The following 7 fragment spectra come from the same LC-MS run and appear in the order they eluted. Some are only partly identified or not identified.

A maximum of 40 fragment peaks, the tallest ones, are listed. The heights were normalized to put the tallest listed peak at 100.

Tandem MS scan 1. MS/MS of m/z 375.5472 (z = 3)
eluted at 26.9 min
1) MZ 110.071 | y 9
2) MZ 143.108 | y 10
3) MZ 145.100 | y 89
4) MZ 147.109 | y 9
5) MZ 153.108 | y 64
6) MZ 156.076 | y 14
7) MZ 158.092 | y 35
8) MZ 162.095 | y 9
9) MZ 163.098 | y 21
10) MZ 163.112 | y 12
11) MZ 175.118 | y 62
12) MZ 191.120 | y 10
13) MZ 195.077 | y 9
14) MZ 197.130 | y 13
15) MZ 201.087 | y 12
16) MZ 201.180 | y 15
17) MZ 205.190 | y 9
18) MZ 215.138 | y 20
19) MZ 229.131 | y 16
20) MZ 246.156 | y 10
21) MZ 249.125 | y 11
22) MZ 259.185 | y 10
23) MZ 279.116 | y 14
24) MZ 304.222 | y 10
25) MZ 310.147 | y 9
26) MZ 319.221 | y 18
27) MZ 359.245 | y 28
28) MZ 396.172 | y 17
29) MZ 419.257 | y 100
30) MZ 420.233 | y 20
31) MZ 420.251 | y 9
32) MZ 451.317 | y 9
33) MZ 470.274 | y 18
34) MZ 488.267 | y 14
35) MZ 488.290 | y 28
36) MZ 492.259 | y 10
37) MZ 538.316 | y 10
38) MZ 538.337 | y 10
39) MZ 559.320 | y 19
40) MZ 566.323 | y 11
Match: (itraq8)-NFAELAR, probability 0.99
Chemical formula: C43[13C]7H81N14[15N]O14 | Bond coverage: 6 of 6 | Stretches of unproven order: none
Ion assignments:
175.118: y1+
246.156: y2+
359.245: y3+
488.290: y4+
559.320: y5+
419.257: b1+
566.323: b2+
158.092: y1-NH3+
229.131: y2-NH3+
470.274: y4-H2O+
538.337: a2+
201.087: int. AE

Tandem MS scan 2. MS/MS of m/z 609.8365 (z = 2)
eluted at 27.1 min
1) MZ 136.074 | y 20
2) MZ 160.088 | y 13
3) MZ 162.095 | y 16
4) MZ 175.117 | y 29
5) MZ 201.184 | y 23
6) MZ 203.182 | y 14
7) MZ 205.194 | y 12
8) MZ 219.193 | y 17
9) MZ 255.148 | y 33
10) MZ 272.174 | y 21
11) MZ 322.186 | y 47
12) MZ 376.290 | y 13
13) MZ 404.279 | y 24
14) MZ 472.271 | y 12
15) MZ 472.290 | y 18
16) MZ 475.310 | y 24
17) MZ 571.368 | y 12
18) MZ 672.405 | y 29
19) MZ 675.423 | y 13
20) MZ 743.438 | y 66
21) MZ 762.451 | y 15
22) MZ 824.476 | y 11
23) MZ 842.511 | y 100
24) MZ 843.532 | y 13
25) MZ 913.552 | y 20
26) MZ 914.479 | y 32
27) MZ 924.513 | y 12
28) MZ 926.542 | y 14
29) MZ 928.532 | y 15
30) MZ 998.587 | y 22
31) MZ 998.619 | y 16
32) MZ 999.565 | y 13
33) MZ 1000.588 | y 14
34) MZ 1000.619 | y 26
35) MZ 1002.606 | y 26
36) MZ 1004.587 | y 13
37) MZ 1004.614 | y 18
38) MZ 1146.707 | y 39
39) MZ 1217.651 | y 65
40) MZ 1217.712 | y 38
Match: (itraq8)-TAYLQYR, probability 0.55
Ion assignments:
175.117: y1+
136.074: Imm-Y

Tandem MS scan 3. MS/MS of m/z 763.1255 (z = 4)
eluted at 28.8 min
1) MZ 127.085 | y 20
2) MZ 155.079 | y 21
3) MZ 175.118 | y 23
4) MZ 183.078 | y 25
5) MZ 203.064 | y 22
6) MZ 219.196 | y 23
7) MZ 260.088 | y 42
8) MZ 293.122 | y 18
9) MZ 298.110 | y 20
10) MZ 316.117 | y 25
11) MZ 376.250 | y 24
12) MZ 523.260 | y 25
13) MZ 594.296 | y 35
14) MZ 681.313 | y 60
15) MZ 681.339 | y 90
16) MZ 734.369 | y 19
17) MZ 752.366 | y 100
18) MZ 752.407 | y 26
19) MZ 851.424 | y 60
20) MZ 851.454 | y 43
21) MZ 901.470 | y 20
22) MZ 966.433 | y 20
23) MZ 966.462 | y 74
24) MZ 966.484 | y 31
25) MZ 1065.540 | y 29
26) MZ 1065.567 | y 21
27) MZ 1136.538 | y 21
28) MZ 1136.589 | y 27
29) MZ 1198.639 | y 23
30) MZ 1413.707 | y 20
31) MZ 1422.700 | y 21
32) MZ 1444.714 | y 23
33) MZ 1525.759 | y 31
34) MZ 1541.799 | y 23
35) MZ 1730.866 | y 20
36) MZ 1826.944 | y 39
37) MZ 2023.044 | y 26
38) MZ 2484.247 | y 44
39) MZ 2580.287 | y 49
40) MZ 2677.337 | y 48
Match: (ac)-ASDGPPSGSSAAPRPLHSAQAVDVASASNFR, probability 0.90
Chemical formula: C128H201N41O46 | Bond coverage: 13 of 30 | Stretches of unproven order: A1-D3, P6-A12, P13-H17, S18-A21, S28-F30
Ion assignments:
175.118: y1+
523.260: y4+
594.296: y5+
681.339: y6+
752.366: y7+
851.424: y8+
966.462: y9+
1065.540: y10+
1422.700: y14+
2023.044: y19+
2580.287: y26+
2677.337: y27+
316.117: b3+
734.369: y7-H2O+
183.078: b2-H2O+
155.079: int. GP
203.064: int. SD
260.088: int. SDG

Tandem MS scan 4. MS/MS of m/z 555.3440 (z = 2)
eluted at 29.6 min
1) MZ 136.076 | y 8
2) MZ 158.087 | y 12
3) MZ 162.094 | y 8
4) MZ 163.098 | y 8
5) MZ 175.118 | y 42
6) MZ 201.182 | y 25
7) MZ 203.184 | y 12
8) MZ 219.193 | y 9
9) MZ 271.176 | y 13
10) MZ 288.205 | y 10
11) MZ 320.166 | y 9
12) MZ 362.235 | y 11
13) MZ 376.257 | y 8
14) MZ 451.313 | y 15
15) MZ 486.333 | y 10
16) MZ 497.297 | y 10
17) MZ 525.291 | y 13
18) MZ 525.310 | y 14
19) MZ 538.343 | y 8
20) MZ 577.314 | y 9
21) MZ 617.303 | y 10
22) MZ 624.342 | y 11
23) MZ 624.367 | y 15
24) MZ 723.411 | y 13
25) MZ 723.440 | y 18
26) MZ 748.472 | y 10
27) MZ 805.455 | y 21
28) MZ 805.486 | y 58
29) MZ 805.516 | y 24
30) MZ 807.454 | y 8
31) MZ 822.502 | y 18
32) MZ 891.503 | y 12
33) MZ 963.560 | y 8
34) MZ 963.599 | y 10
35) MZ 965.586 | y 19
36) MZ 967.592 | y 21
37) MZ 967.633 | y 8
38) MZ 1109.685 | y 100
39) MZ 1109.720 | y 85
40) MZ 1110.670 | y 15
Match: (itraq8)-GYVVVLR, probability 0.90
Chemical formula: C45[13C]7H88N13[15N]O12 | Bond coverage: 6 of 6 | Stretches of unproven order: none
Ion assignments:
175.118: y1+
288.205: y2+
486.333: y4+
748.472: y6+
362.235: b1+
525.291: b2+
624.367: b3+
723.440: b4+
822.502: b5+
271.176: y2-NH3+
497.297: a2+
136.076: Imm-Y

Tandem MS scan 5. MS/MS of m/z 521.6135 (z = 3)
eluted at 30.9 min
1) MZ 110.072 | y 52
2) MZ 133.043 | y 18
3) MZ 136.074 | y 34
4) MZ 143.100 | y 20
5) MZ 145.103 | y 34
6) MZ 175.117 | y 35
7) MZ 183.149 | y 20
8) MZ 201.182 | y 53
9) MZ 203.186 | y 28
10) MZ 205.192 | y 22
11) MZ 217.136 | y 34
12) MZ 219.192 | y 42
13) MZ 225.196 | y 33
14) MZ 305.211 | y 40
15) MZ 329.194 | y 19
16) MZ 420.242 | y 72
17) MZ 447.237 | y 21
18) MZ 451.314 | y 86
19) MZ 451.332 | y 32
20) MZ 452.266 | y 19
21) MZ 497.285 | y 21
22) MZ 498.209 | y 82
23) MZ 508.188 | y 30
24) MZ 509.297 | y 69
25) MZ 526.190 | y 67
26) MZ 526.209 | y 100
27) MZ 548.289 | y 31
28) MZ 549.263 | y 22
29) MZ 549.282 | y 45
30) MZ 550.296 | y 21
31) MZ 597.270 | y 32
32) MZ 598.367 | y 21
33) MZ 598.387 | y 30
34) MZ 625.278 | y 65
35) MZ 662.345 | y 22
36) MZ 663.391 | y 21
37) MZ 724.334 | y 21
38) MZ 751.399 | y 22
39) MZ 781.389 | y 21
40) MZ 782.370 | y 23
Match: (itraq8)-SVMEAPFPAPGR, probability 0.90
Chemical formula: C63[13C]7H111N18[15N]O19S | Bond coverage: 4 of 11 | Stretches of unproven order: S1-E4, A5-F7, P8-A9, P10-G11
Ion assignments:
175.117: y1+
329.194: y3+
497.285: y5+
751.399: b4+
305.211: intact tag

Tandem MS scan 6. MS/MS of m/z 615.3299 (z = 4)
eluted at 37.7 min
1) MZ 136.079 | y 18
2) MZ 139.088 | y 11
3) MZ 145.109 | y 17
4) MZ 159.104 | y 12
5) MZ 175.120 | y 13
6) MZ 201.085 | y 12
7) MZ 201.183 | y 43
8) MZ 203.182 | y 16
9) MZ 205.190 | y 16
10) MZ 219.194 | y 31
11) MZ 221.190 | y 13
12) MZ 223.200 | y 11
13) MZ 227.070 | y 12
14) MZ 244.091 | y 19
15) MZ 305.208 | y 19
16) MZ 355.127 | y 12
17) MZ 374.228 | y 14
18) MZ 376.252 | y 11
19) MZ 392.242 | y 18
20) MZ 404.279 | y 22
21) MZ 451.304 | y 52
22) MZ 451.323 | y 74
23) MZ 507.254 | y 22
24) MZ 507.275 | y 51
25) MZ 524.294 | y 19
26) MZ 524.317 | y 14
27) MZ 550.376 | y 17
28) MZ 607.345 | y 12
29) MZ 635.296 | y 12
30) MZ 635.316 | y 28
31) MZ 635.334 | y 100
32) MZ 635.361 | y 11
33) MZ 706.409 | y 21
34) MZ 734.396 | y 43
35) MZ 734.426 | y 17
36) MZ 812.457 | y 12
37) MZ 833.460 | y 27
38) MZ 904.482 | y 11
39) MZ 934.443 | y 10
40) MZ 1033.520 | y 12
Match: (itraq8)-SDQVVAEDQELQDFVK(itraq8), probability 0.90
Chemical formula: C93[13C]14H172N26[15N]2O37 | Bond coverage: 7 of 15 | Stretches of unproven order: A6-F14
Ion assignments:
451.323: y1+
550.376: y2+
392.242: b1+
507.275: b2+
635.334: b3+
734.396: b4+
833.460: b5+
607.345: a3+

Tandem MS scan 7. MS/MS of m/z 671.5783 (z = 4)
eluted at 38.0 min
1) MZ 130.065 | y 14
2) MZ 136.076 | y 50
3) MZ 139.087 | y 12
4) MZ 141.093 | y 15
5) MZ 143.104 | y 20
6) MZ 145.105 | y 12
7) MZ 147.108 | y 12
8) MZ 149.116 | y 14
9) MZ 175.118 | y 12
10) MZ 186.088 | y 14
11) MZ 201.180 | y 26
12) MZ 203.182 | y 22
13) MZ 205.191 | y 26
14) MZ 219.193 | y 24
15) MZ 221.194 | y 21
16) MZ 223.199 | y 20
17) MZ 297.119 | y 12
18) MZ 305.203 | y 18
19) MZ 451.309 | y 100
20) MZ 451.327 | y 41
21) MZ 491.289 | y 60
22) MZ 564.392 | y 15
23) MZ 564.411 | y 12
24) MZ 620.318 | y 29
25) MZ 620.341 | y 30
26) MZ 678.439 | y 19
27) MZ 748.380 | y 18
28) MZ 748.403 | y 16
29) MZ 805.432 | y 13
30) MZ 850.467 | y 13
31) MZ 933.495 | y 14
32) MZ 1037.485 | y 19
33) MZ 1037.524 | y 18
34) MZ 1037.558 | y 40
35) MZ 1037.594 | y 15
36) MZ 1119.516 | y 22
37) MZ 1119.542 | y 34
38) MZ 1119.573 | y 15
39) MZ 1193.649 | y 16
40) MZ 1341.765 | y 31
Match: (itraq8)-WEQGQADYMGADSFDNIK(itraq8), probability 0.90
Chemical formula: C104[13C]14H175N29[15N]2O38S | Bond coverage: 9 of 17 | Stretches of unproven order: A6-D7, Y8-D15
Ion assignments:
451.327: y1+
564.411: y2+
678.439: y3+
491.289: b1+
620.341: b2+
748.403: b3+
805.432: b4+
933.495: b5+
1119.542: b7+
136.076: Imm-Y

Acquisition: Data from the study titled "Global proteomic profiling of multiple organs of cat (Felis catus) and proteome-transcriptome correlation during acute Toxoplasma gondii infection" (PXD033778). In terms of species, the sample is from Felis catus. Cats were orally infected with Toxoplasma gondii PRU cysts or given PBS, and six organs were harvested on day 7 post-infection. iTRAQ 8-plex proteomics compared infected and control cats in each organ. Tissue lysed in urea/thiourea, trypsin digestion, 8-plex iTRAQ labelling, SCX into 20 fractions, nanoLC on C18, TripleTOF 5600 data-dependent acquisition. Conditions of this sample: time: 7 days post-infection. Enzyme used for proteolysis: trypsin. MS/MS acquired on TripleTOF 5600.